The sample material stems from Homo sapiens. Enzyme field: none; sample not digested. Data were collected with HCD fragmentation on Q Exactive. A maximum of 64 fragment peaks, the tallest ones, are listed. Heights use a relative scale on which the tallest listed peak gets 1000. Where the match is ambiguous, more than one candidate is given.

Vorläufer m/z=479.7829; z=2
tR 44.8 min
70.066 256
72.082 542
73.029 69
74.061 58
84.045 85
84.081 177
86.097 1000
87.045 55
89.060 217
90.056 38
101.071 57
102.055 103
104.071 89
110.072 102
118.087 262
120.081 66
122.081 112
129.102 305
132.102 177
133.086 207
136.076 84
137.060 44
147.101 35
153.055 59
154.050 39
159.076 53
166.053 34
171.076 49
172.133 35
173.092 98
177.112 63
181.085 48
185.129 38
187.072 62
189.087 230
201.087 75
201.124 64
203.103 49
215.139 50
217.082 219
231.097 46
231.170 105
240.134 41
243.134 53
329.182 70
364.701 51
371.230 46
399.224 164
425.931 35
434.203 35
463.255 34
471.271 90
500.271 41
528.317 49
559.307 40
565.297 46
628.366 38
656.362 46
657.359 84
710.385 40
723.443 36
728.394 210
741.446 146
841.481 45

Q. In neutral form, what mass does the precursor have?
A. 957.551 Da, the result of (m/z minus 1.00728) times 2.

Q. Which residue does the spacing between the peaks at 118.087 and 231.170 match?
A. Observed 113.083, residue mass 113.084, matched to leucine or isoleucine (L/I).

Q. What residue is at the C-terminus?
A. Valine (V)

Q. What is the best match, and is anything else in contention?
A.
#1 ASKLQEALV (confidence 85%)

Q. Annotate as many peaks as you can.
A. 86.097 = imm(L/I), 72.082 = imm(V), 118.087 = y1, 728.394 = b7, 84.081 = imm(K-NH3), 231.170 = y2, 102.055 = imm(E), 471.271 = p-NH3^2, 84.045 = imm(E-H2O), 657.359 = b6, 329.182 = b6^2, 101.071 = imm(Q), 159.076 = b2, 364.701 = b7^2, 528.317 = b5, 841.481 = b8, 559.307 = y5, 710.385 = b7-H2O
Likely co-fragmented peptide: SELKTPPSV/2 at m/z 479.27, with 217.082 = b2, 399.224 = y4, 500.271 = y5, 628.366 = y6, 656.362 = b6, 741.446 = y7